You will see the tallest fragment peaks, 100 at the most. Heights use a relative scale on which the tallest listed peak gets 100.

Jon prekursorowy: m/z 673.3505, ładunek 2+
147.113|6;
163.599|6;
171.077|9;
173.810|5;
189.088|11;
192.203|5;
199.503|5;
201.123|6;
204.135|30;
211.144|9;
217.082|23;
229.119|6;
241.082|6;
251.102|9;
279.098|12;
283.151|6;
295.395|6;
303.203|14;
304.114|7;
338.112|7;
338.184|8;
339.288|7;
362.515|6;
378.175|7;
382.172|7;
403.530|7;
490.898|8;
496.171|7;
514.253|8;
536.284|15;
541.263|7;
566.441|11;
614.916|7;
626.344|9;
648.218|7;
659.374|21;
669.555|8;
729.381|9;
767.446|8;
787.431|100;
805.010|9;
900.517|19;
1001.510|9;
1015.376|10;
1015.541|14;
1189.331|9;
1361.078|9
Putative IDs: {"AASTDLGAGEAVVGK": 0.99}
PTMs: none | Formula: C56H96N16O22 | Theoretical neutral mass: 1344.6885 Da | Matched intensity: 41% | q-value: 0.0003 | Observed mass: 1344.686 Da
Peak annotations: 147.11 = y1, 204.14 = y2, 303.20 = y3, 659.37 = y7, 787.43 = y9, 900.52 = y10, 1015.54 = y11, 541.26 = b6-H2O, 304.11 = internal STD

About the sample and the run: Organism(s): Mus musculus. The sample: material: RNA pull-down eluate from differentiated neuronal cell lysate; extract: desthiobiotinylated RNA affinity purification. Peptides were produced with trypsin as the protease. The experiment used Q Exactive HF as its mass spectrometer. These are deconvoluted peaks, so an ion of higher charge, the precursor included, can appear at its 1+ m/z.